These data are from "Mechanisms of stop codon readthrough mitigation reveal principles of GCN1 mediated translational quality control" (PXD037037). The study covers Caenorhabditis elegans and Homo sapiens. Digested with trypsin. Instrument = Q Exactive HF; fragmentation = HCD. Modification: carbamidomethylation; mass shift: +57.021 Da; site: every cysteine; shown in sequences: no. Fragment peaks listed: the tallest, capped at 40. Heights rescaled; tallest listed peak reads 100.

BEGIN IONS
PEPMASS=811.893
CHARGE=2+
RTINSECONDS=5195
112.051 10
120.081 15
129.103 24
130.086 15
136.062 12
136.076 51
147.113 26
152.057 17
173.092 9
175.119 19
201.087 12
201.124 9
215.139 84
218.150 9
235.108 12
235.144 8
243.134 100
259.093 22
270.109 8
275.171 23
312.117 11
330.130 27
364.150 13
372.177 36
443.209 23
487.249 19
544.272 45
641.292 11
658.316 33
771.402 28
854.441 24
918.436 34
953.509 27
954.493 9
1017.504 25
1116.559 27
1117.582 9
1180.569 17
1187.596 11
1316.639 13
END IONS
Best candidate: IEEAYVM[Oxidation]LNGPDGAK, probability 99%
Elemental formula: C70H111N17O25S
Share of listed intensity explained: 84%
Bond coverage: 12 of 14
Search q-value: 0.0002
Species: Caenorhabditis elegans
Stretches of unproven order: I1-E2, P11-D12
Fragment annotation: 147.113 -> y1, 218.150 -> y2, 275.171 -> y3, 487.249 -> y5, 544.272 -> y6, 658.316 -> y7, 771.402 -> y8, 918.436 -> y9, 1017.504 -> y10, 1180.569 -> y11, 243.134 -> b2, 372.177 -> b3, 443.209 -> b4, 129.103 -> y1-H2O, 130.086 -> y1-NH3, 201.124 -> y2-NH3, 641.292 -> y7-NH3, 854.441 -> y9-CH4SO, 953.509 -> y10-CH4SO, 215.139 -> a2, 173.092 -> EA-CO internal, 201.087 -> EA internal, 235.108 -> AY internal, 259.093 -> EE internal, 270.109 -> GPD internal, 312.117 -> EEA-H2O internal, 330.130 -> EEA internal, 364.150 -> EAY internal, 136.076 -> imm(Y)